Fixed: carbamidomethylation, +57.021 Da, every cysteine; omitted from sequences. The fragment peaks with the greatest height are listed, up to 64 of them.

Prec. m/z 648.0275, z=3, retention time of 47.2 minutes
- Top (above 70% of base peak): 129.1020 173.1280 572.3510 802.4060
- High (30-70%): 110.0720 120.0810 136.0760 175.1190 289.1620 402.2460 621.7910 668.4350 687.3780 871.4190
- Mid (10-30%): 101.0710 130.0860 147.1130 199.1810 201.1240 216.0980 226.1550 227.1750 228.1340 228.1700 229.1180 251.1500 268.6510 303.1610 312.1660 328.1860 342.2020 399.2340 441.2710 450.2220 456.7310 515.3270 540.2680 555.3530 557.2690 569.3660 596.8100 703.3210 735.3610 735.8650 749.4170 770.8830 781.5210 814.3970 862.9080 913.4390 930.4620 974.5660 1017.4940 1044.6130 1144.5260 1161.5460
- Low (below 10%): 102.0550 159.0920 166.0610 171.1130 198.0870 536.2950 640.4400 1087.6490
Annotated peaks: 175.1190 y1 +R, 289.1620 y2 +N, 402.2460 y3 +I, 515.3270 y4 +L, 572.3510 y5 +G, 687.3780 y6 +D, 802.4060 y7 +D, 930.4620 y8 +Q, 1017.4940 y9 +S, 1161.5460 y11 +GS, 228.1700 b2 +VK, 555.3530 b5 +VDL, 668.4350 b6 +L, 781.5210 b7 +I, 913.4390 y8-NH3, 456.7310 y8-H2O++, 1144.5260 y11-NH3, 640.4400 a6, 328.1860 int(VDL), 342.2020 int(DLL), 441.2710 int(VDLL), 101.0710 imm. Q
Ranked matches: {"VKVDLLIGSSQDDGLINR": 0.99}
Modified residues: none | Formula: C83H144N24O29 | Calculated monoisotopic mass: 1941.0531 Da | Precursor mass error: +3.9 ppm | Intensity explained: 41% | Neutral mass: 1941.061 Da | Order taken from the database: V1-K2, V3-L5, G8-S9

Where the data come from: For digestion, trypsin was used. Acquired on Q Exactive HF-X.